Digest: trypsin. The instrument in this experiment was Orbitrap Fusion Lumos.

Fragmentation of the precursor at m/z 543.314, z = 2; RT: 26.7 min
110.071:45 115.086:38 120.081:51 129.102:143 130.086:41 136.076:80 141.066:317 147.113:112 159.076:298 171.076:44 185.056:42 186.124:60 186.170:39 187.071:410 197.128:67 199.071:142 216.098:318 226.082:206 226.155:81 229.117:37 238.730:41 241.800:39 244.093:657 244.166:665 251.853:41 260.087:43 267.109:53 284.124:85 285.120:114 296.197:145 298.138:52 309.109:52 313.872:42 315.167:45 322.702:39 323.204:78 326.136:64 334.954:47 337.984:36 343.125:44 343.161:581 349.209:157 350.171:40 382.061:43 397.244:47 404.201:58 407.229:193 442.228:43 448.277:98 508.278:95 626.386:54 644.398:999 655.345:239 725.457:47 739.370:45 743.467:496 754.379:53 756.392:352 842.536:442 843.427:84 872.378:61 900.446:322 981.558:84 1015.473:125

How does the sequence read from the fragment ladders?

The precursor, m/z 543.314 with charge state 2+, has neutral mass 1084.613 Da.

y ions: C-terminus first, starting mass water plus a proton (19.018):
y1 147.113: +128.095 = K
y3 349.209: +202.096 = a gap that may be A + M, or T + T (this step gives no order)
y4 448.277: +99.068 = V
y6 644.398: +196.121 = a gap that may be P + V (this step gives no order)
y7 743.467: +99.069 = V
y8 842.536: +99.069 = V
From the end of the y ladder to the whole peptide (MH+): 243.08 = a gap that may be D + Q, or E + N, or G + W (this step gives no order)

Series: b; read from: N-terminus; start: a proton (1.007):
b2 244.093: +243.086 = a gap that may be D + Q, or E + N, or G + W (this step gives no order)
b3 343.161: +99.068 = V
b4 442.228: +99.067 = V

Reading, N- to C-terminus: <gap 243.086>VV<gap 196.121>V<gap 202.096>K (unresolved stretches are given as masses).

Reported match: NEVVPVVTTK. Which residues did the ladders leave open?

243.086: NE, 243.086 by calculation
196.121: PV, 196.121 by calculation
202.096: TT, 202.095 by calculation
Total: 1084.613 Da calculated, 1084.613 Da from the precursor.

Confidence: high, 99%
Explained peaks: 147.113 [y1], 349.209 [y3], 448.277 [y4], 644.398 [y6], 322.702 [y6++], 743.467 [y7], 842.536 [y8], 244.093 [b2], 343.161 [b3], 442.228 [b4], 129.102 [y1-H2O], 130.086 [y1-NH3], 626.386 [y6-H2O], 725.457 [y7-H2O], 226.082 [b2-H2O], 326.136 [b3-NH3], 216.098 [a2], 315.167 [a3], 197.128 [int VP], 229.117 [int EV], 296.197 [int VVP], 397.244 [int PVVT]
Likely interfering peptide: ADGSTFTYPK, charge 2, m/z 543.76; its peaks: 187.071 [b2], 244.166 [y2], 407.229 [y3], 508.278 [y4], 655.345 [y5], 756.392 [y6], 843.427 [y7], 900.446 [y8], 1015.473 [y9]